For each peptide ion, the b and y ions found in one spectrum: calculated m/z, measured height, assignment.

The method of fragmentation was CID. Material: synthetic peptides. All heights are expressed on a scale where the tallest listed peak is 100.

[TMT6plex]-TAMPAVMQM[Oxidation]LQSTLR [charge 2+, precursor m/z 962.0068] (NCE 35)
(331.218; 3) "b1"
(402.255; 10) "b2"
(496.763; 3) "y8^2+"
(533.295; 19) "b3"
(701.385; 3) "b5"
(800.454; 6) "b6"
(931.494; 100) "b7"
(1059.553; 3) "b8"
(1390.718; 13) "y12"

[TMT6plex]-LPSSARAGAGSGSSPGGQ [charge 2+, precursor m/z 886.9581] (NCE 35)
(343.254; 38) "b1"
(358.172; 24) "y4"
(440.307; 1) "b2"
(445.204; 6) "y5"
(520.806; 2) "b9^2+"
(527.339; 2) "b3"
(532.236; 2) "y6"
(544.758; 4) "y13^2+"
(589.258; 2) "y7"
(592.833; 6) "b11^2+"
(614.371; 7) "b4"
(621.344; 7) "b12^2+"
(623.792; 5) "y15^2+"
(664.860; 5) "b13^2+"
(667.308; 2) "y16^2+"
(676.290; 5) "y8"
(685.408; 7) "b5"
(708.376; 25) "b14^2+"
(715.835; 26) "y17^2+"
(733.311; 4) "y9"
(756.902; 15) "b15^2+"
(785.413; 25) "b16^2+"
(804.348; 8) "y10"
(813.924; 52) "b17^2+"
(841.509; 22) "b6"
(861.370; 5) "y11"
(912.546; 1) "b7"
(932.407; 2) "y12"
(969.568; 4) "b8"
(1040.605; 8) "b9"
(1088.508; 6) "y13"
(1097.626; 4) "b10"
(1159.545; 5) "y14"
(1184.658; 4) "b11"
(1241.680; 7) "b12"
(1246.577; 4) "y15"
(1328.712; 4) "b13"
(1333.609; 2) "y16"
(1415.744; 18) "b14"
(1430.662; 100) "y17"
(1626.840; 2) "b17"

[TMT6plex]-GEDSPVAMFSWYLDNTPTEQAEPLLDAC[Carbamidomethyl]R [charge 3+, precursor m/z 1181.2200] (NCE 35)
(406.187; 6) "y3"
(416.234; 1) "b2"
(487.242; 1) "y8^2+"
(521.214; 16) "y4"
(522.761; 2) "y9^2+"
(531.261; 7) "b3"
(586.790; 5) "y10^2+"
(618.293; 5) "b4"
(634.298; 7) "y5"
(651.311; 2) "y11^2+"
(701.835; 2) "y12^2+"
(715.346; 2) "b5"
(747.382; 2) "y6"
(750.362; 17) "y13^2+"
(814.414; 11) "b6"
(844.435; 100) "y7"
(857.907; 6) "y15^2+"
(885.452; 15) "b7"
(915.420; 8) "y16^2+"
(973.477; 22) "y8"
(1016.492; 21) "b8"
(1044.514; 18) "y9"
(1053.494; 6) "y18^2+"
(1146.534; 12) "y19^2+"
(1163.560; 21) "b9"
(1190.050; 3) "y20^2+"
(1250.592; 10) "b10"
(1263.584; 8) "y21^2+"
(1301.615; 8) "y11"
(1329.104; 3) "y22^2+"
(1364.623; 4) "y23^2+"
(1402.663; 7) "y12"
(1414.157; 2) "y24^2+"
(1436.672; 20) "b11"
(1462.683; 2) "y25^2+"
(1499.716; 27) "y13"
(1506.199; 2) "y26^2+"
(1563.713; 2) "y27^2+"
(1599.735; 11) "b12"
(1600.764; 15) "y14"
(1628.234; 4) "y28^2+"
(1712.819; 6) "b13"
(1714.807; 6) "y15"
(1827.846; 7) "b14"
(1829.833; 5) "y16"
(1941.889; 4) "b15"
(1942.917; 6) "y17"

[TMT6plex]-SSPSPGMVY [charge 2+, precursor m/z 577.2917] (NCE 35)
(281.150; 35) "y2"
(404.234; 25) "b2"
(412.190; 5) "y3"
(501.287; 5) "b3"
(566.264; 100) "y5"
(588.319; 95) "b4"
(653.296; 5) "y6"
(685.372; 5) "b5"
(742.393; 15) "b6"
(750.349; 5) "y7"
(873.434; 95) "b7"
(972.502; 10) "b8"

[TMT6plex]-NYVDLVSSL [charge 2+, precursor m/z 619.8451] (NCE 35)
(219.134; 10) "y2"
(306.166; 33) "y3"
(344.213; 2) "b1"
(405.234; 8) "y4"
(507.276; 10) "b2"
(518.318; 5) "y5"
(606.345; 12) "b3"
(633.345; 2) "y6"
(721.372; 3) "b4"
(834.456; 25) "b5"
(895.477; 2) "y8"
(933.524; 100) "b6"
(1020.556; 22) "b7"

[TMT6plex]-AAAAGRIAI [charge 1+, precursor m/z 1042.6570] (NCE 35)
(301.207; 6) "b1"
(372.244; 25) "b2"
(443.282; 43) "b3"
(472.324; 2) "y4"
(514.319; 37) "b4"
(529.346; 5) "y5"
(571.340; 20) "b5"
(600.383; 10) "y6"
(671.420; 11) "y7"
(727.441; 100) "b6"
(742.457; 10) "y8"
(840.525; 23) "b7"
(911.562; 65) "b8"

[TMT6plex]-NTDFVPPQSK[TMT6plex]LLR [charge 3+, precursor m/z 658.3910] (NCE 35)
(288.203; 1) "y2"
(344.213; 5) "b1"
(401.287; 3) "y3"
(423.292; 1) "y5^2+"
(445.261; 4) "b2"
(487.321; 2) "y6^2+"
(535.848; 10) "y7^2+"
(560.288; 58) "b3"
(584.374; 96) "y8^2+"
(633.908; 8) "y9^2+"
(707.356; 100) "b4"
(758.545; 1) "y4"
(764.956; 7) "y11^2+"
(786.943; 5) "b10^2+"
(806.425; 56) "b5"
(815.480; 10) "y12^2+"
(843.485; 13) "b11^2+"
(845.577; 4) "y5"
(900.027; 22) "b12^2+"
(973.636; 4) "y6"
(1070.688; 13) "y7"
(1167.741; 29) "y8"
(1266.810; 1) "y9"

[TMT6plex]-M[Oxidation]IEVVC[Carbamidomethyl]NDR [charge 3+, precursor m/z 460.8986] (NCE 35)
(175.119; 2) "y1"
(282.613; 2) "y4^2+"
(332.148; 6) "y5^2+"
(377.206; 6) "b1"
(381.682; 10) "y6^2+"
(404.189; 8) "y3"
(446.203; 100) "y7^2+"
(490.290; 61) "b2"
(502.745; 3) "y8^2+"
(564.219; 1) "y4"
(619.332; 7) "b3"
(663.288; 4) "y5"
(762.356; 16) "y6"
(891.399; 2) "y7"

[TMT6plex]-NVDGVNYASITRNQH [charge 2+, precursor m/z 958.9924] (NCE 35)
(344.213; 11) "b1"
(443.282; 9) "b2"
(554.279; 2) "y4"
(558.308; 100) "b3"
(615.330; 9) "b4"
(655.327; 7) "y5"
(714.398; 11) "b5"
(760.407; 9) "b12^2+"
(768.411; 7) "y6"
(817.428; 16) "b13^2+"
(828.441; 11) "b6"
(855.443; 11) "y7"
(881.458; 80) "b14^2+"
(926.480; 14) "y8"
(991.505; 9) "b7"
(1062.542; 14) "b8"
(1089.544; 7) "y9"
(1149.574; 7) "b9"
(1203.587; 16) "y10"
(1262.658; 5) "b10"
(1302.655; 5) "y11"
(1359.676; 95) "y12"
(1363.706; 2) "b11"
(1474.703; 11) "y13"
(1573.772; 5) "y14"
(1761.908; 7) "b14"

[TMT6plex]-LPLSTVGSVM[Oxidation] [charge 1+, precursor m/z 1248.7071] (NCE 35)
(440.307; 1) "b2"
(508.244; 1) "y5"
(553.391; 10) "b3"
(609.291; 2) "y6"
(640.423; 11) "b4"
(696.323; 2) "y7"
(741.471; 31) "b5"
(840.539; 58) "b6"
(897.561; 24) "b7"
(906.460; 45) "y9"
(984.593; 51) "b8"
(1083.661; 100) "b9"

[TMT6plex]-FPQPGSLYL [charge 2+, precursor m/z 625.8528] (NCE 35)
(295.165; 29) "y2"
(377.239; 15) "b1"
(408.249; 6) "y3"
(495.281; 2) "y4"
(552.303; 2) "y5"
(602.350; 100) "b3"
(649.356; 94) "y6"
(843.456; 17) "b6"
(874.467; 15) "y8"
(956.540; 71) "b7"